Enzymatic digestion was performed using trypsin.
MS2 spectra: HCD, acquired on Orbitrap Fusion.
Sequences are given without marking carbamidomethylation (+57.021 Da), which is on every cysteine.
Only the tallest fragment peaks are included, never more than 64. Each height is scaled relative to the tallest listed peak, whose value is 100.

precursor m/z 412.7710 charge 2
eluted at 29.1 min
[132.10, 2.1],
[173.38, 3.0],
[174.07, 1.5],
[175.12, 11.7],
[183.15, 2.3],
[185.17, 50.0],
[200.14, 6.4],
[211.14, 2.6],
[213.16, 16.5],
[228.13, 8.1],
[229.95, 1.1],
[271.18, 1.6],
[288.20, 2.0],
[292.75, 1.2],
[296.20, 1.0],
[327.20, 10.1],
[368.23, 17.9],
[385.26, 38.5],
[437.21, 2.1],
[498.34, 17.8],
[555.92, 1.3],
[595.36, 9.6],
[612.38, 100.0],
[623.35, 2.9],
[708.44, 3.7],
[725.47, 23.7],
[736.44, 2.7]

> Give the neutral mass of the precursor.
Subtract 1.00728 from the m/z and multiply the result by 2: 823.527 Da.

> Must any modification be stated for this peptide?
No modifications to list.

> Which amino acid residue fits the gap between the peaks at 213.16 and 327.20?
It works out to 114.04, which fits asparagine (N) (residue mass 114.04).

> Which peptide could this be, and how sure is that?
{"VLNIPLR": 0.99}

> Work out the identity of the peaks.
175.12 [y1]; 288.20 [y2]; 385.26 [y3]; 498.34 [y4]; 612.38 [y5]; 725.47 [y6]; 213.16 [b2]; 327.20 [b3]; 271.18 [y2-NH3]; 368.23 [y3-NH3]; 595.36 [y5-NH3]; 708.44 [y6-NH3]; 185.17 [a2]; 183.15 [int(IP-CO)]; 200.14 [int(LN-CO)]; 211.14 [int(IP)]; 228.13 [int(LN)]

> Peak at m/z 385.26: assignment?
The ion y3 accounts for m/z 385.26: the last 3 residues (PLR), charge 1+.

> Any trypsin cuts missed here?
Missed sites: 0.

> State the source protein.
Small ribosomal subunit protein uS4 (rpsD, A0A0D8FYR5), residues 184 to 190.

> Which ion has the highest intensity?
For m/z 612.38, the assignment is y5: the last 5 residues (NIPLR), charge 1+.